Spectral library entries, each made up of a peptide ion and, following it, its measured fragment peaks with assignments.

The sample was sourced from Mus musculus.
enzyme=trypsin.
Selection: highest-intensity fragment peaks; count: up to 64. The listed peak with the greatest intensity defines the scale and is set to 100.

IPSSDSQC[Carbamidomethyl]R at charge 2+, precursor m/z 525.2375
110.071 7
116.071 2
129.103 3
136.076 3
139.087 1
147.113 2
155.094 2
155.152 1
157.097 14 internal PS-28
158.092 1 y1-17
167.081 3 internal PS-18
175.072 2 internal SS
175.119 6 y1
183.149 12 a2
185.092 17 internal PS
211.144 9 b2
213.108 1
249.098 2
254.113 3
266.125 3
298.175 2 b3
318.123 2 y2-17
335.150 4 y2
367.647 3 y6-18^2+
387.151 6 internal PSSD
411.166 1 y7-18^2+
450.684 4
459.693 6 y8-18^2+
460.185 1 y8-17^2+
463.211 3 y3
468.695 100 y8^2+
511.113 1
531.751 1
545.344 1
550.239 26 y4
562.290 1
665.265 13 y5
682.395 2
734.288 1 y6-18
752.298 43 y6
783.448 5
803.313 2
821.319 7 y7-18
839.330 96 y7
849.312 6
911.507 2
918.359 2
936.382 40 y8
Assignment confidence: high, 99%